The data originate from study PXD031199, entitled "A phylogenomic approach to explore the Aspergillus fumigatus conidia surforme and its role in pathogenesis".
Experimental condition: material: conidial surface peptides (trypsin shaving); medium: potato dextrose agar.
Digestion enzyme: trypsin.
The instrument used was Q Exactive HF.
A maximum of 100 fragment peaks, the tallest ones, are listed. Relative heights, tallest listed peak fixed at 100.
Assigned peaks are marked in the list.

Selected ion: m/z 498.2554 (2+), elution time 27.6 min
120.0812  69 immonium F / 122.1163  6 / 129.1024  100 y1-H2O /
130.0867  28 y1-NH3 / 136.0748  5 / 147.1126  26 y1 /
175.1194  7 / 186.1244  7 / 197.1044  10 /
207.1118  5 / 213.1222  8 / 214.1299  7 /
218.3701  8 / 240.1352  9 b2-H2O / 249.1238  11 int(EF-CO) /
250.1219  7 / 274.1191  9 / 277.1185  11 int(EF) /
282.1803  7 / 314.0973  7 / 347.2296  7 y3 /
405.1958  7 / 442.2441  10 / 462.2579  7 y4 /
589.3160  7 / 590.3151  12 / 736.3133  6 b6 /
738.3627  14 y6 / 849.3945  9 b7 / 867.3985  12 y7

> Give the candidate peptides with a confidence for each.
KEFEDSIK (prob. 99%)

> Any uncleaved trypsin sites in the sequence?
1, C-terminal to K1.